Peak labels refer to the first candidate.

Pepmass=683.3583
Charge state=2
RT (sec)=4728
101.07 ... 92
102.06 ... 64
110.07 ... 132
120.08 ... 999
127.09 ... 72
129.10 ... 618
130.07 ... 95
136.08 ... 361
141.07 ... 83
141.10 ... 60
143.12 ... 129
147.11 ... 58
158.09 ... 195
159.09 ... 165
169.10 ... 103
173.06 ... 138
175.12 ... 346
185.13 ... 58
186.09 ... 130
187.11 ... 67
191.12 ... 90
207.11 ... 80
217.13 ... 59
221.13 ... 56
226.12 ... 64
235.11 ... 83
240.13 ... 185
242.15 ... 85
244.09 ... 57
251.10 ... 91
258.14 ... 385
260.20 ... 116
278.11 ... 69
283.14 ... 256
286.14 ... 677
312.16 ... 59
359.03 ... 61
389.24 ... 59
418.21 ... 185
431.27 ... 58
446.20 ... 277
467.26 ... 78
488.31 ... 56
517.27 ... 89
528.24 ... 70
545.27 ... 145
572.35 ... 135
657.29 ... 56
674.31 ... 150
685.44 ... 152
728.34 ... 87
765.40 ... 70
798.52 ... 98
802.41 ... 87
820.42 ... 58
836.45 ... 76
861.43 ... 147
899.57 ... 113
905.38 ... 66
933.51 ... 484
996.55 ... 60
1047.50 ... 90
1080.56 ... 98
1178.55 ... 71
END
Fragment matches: 260.20 y2 +KI, 389.24 y3 +E, 488.31 y4 +V, 836.45 y7 +ANY, 933.51 y8 +P, 467.26 y8²⁺, 1080.56 y9 +F, 173.06 b2 +DG, 286.14 b3 +L, 258.14 a3, 283.14 PAN internal, 446.20 PANY internal, 545.27 PANYV internal, 674.31 PANYVE internal, 102.06 immonium E, 120.08 immonium F, 136.08 immonium Y
Best match: DGLFPANYVEKI
Reliability: 99%
PTMs: none
Elemental formula: C64H96N14O19
Monoisotopic mass: 1364.6976 Da
Precursor mass error: +3.2 ppm
Share of listed intensity explained: 46%
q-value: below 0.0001
Residues whose order the peaks leave open: D1-G2, A6-Y8, K11-I12

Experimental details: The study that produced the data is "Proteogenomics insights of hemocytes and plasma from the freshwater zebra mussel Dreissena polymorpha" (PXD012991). Origin (species): Dreissena polymorpha. The enzyme used for digestion was trypsin. Instrument: Q Exactive.